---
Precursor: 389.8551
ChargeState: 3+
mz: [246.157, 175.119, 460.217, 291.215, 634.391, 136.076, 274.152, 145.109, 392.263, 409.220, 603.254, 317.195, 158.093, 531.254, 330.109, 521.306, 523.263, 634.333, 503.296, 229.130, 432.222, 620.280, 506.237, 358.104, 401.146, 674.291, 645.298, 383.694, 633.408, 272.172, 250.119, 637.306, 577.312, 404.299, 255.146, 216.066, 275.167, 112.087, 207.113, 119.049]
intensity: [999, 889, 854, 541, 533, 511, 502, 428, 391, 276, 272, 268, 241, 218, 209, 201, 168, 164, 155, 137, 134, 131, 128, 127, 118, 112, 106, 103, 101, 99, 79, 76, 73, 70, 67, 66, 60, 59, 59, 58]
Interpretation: [+144.1021]-EDAANNYAR (99%)
Molecular formula: C45[13C]3H74N15[15N]O18
Theoretical neutral mass: 1166.5438 Da
Precursor mass error: -0.3 ppm
Intensity explained: 60%
Bond coverage: 7 of 8
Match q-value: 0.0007
Residues whose order the peaks leave open: D2-A3
Fragment assignments: y1 +R = 175.119; y2 +A = 246.157; y3 +Y = 409.220; y4 +N = 523.263; y5 +N = 637.306; b1 +[+144.1021]-E = 274.152; b3 +DA = 460.217; b4 +A = 531.254; b5 +N = 645.298; y1-NH3 = 158.093; y2-NH3 = 229.130; y4-NH3 = 506.237; y5-NH3 = 620.280; a3 = 432.222; Imm-R-NH3 = 112.087; Imm-Y = 136.076; tag ion = 145.109

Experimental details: Sampled organism(s): Mus musculus. Sample details: material: sperm; itraq mix: Cmtm4 knockout and wild type. Cleaved with trypsin. Data acquired on Q Exactive.